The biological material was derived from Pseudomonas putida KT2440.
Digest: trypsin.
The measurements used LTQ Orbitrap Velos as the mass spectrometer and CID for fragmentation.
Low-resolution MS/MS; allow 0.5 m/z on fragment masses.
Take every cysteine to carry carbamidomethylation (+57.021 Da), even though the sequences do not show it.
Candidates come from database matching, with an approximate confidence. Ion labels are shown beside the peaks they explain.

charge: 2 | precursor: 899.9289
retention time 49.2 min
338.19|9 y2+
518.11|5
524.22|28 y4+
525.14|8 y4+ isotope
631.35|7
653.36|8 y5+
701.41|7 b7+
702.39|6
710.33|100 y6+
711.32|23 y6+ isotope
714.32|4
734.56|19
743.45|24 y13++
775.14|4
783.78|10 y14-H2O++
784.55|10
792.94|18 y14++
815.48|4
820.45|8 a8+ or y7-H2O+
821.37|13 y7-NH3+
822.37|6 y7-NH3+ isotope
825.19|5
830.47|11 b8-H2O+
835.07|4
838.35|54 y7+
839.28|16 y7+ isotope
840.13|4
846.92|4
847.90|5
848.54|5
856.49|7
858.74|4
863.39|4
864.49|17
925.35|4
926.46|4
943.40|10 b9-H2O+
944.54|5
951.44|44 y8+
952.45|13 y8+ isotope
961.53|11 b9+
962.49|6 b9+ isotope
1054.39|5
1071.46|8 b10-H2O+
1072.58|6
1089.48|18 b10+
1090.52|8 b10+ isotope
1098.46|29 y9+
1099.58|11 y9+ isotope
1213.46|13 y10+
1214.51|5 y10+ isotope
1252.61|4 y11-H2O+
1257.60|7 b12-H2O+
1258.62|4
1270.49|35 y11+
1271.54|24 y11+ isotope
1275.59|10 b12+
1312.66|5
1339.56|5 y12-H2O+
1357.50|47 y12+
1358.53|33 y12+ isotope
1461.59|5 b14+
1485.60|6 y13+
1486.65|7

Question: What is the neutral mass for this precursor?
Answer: First m/z − 1.00728, then × 2: 1797.843 Da.

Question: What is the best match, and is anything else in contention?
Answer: LTVQSGDFLQGEGEYR (0.99)

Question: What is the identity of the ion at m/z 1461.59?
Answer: It is b14+ at m/z 1461.59: the first 14 residues (LTVQSGDFLQGEGE), charge 1+.

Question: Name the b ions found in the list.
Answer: b7, b9, b10, b12 and b14.